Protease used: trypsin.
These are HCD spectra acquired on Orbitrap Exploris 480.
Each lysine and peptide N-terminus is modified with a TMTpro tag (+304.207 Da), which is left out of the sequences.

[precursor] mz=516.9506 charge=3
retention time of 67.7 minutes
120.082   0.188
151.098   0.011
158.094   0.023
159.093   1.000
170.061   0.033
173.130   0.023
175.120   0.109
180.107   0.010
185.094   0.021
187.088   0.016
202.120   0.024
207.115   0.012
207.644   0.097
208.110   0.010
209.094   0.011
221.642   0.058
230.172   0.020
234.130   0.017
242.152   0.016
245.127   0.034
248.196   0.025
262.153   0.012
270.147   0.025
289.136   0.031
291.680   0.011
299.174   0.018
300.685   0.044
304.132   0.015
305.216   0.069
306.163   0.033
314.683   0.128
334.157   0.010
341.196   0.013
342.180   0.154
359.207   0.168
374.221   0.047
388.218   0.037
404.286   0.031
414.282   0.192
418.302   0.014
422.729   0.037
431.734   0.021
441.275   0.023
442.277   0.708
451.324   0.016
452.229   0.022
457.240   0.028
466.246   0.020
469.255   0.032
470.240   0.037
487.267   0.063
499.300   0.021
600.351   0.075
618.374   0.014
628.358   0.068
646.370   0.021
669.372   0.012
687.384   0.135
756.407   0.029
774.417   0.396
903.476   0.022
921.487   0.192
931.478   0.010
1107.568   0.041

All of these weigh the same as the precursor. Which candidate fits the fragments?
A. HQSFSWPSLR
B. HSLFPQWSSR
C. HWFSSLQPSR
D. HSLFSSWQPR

Option C. The b and y ion matches total 4 for A, 5 for B, 16 for C and 4 for D.

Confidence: firm
Assignments:
  159.093 imm(W)
  442.277 b1+
  774.417 y7+
  921.487 y8+
  414.282 a1+
  120.082 imm(F)
  359.207 y3+
  342.180 y3-NH3+
  687.384 y6+
  314.683 b2++
  175.120 y1+
  600.351 y5+
  305.216 whole tag
  628.358 b2+
  487.267 y4+
  221.642 b1++
  1107.568 y9+
  470.240 y4-NH3+
  388.218 b3++
  422.729 b4-H2O++
  245.127 y2-NH3+
  306.163 WF-CO internal
  469.255 y4-H2O+
  756.407 y7-H2O+
  158.094 y1-NH3+
  903.476 y8-H2O+
  185.094 PS internal
  431.734 b4++
  466.246 b5-H2O++
  242.152 LQ internal
  341.196 y3-H2O+
  669.372 y6-H2O+
  262.153 y2+
  931.478 b5-H2O+
  180.107 y3++
  334.157 WF internal